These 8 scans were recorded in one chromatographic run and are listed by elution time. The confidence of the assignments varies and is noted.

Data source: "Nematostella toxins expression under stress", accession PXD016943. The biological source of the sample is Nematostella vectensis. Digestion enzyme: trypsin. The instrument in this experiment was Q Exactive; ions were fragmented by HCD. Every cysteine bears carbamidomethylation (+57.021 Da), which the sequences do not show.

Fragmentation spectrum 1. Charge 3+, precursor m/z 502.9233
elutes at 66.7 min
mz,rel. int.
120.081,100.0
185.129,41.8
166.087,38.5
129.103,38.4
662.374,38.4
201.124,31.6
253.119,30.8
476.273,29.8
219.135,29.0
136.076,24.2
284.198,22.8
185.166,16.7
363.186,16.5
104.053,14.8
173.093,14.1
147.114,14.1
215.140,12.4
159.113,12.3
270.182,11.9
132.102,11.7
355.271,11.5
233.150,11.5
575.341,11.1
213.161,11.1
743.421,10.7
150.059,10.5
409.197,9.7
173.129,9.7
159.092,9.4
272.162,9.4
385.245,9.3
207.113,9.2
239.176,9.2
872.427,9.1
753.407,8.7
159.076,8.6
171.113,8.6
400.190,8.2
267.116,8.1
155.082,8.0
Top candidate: ADKGPGDGFSVLSEK
Confidence in the match: 0.90
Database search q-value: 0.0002
From protein: Macro domain-containing protein (NEMVEDRAFT_v1g201589, A7RST0)
Order taken from the database: A1-F9, S13-E14
Ion assignments: y1 = 147.114, y3 = 363.186, y4 = 476.273, y5 = 575.341, y6 = 662.374, y1-H2O = 129.103, y3-H2O++ = 173.093, a2 = 159.076, imm. F = 120.081

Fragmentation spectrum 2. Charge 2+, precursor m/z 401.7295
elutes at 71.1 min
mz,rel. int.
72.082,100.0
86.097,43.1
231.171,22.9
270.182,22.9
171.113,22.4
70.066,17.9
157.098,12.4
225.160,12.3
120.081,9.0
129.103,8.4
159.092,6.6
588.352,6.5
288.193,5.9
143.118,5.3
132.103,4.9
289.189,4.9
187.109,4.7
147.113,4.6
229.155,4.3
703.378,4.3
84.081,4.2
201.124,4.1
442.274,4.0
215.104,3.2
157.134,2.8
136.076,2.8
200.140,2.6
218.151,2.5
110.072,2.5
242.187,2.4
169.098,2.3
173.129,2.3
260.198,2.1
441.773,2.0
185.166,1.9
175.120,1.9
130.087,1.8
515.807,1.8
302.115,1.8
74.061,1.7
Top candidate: VDWLAAK
Confidence in the match: 0.80
Ion assignments: y1 = 147.113, y2 = 218.151, y3 = 289.189, y5 = 588.352, y6 = 703.378, b2 = 215.104, y1-H2O = 129.103, y1-NH3 = 130.087, y2-H2O = 200.140, y2-NH3 = 201.124, a2 = 187.109, int(DW) = 302.115, imm. V = 72.082, imm. K-NH3 = 84.081, imm. L/I = 86.097, imm. W = 159.092

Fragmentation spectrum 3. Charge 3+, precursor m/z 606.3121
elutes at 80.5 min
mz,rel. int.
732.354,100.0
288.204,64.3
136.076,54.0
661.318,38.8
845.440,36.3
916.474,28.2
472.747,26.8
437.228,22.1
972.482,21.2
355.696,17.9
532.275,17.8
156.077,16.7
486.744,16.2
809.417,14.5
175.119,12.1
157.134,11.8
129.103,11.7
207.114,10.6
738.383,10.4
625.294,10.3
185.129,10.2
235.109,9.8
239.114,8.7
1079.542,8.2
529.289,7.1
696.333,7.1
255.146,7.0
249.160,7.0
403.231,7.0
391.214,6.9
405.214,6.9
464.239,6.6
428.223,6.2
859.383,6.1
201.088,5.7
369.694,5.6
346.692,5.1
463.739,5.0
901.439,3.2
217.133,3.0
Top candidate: HTKEEIYAIAEEDLR
Confidence in the match: 0.99
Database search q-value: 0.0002
From protein: Failed axon connections homolog (NEMVEDRAFT_v1g98829, A7RZI7)
Order taken from the database: H1-T2, K3-E5
Ion assignments: y1 = 175.119, y2 = 288.204, y3 = 403.231, y4 = 532.275, y5 = 661.318, y6 = 732.354, y7 = 845.440, y8 = 916.474, y9 = 1079.542, b2 = 239.114, b5 = 625.294, b6 = 738.383, b6++ = 369.694, b7 = 901.439, b8 = 972.482, b8++ = 486.744, int(AI-CO) = 157.134, int(AI) = 185.129, int(AE) = 201.088, int(YA-CO) = 207.114, int(YA) = 235.109, imm. Y = 136.076

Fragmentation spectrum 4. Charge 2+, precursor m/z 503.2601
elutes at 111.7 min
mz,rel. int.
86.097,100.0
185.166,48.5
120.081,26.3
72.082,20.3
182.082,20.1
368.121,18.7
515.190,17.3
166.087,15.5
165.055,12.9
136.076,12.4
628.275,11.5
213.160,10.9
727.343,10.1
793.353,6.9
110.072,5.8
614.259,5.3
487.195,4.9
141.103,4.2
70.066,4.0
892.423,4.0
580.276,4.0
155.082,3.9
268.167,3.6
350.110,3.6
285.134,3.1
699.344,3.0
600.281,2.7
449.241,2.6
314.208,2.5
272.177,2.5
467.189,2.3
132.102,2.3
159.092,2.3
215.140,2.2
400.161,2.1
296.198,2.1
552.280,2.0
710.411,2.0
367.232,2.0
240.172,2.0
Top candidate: no peptide assigned

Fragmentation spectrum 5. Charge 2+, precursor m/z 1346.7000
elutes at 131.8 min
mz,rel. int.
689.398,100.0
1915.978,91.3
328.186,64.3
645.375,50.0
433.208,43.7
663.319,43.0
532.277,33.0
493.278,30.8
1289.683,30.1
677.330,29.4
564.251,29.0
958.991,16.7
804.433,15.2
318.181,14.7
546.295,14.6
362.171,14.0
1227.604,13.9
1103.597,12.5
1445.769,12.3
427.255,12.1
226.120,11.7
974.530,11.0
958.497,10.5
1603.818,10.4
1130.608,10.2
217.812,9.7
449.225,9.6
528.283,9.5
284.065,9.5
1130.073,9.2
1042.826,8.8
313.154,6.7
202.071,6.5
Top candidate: no peptide assigned

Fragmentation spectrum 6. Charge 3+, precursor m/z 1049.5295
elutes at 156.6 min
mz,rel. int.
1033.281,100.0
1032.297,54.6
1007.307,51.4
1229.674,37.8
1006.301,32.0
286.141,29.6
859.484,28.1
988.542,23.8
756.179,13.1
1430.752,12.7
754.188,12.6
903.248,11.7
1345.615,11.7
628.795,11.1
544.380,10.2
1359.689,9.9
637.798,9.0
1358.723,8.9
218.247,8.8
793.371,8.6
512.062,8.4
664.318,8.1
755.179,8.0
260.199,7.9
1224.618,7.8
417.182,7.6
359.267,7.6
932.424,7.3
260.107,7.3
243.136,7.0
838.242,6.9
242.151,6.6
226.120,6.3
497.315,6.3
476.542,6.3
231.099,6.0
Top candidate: unknown

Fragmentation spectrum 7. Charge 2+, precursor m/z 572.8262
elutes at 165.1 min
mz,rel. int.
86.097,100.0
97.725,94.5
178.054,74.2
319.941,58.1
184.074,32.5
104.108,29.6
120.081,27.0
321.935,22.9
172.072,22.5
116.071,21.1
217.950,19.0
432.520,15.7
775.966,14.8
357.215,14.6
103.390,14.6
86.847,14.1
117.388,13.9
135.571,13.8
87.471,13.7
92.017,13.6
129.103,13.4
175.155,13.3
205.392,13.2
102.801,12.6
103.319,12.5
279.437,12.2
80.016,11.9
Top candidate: no reliable match

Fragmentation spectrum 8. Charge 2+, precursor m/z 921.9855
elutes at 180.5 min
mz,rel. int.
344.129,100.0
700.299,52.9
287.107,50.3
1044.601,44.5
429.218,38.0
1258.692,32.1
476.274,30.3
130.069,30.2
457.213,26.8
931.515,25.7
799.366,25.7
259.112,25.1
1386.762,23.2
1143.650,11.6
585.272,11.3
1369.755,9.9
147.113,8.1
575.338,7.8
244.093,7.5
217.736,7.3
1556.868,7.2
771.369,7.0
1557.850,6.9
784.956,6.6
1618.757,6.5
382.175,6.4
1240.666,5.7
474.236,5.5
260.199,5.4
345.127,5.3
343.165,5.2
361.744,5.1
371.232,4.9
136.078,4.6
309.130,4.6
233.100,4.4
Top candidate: unknown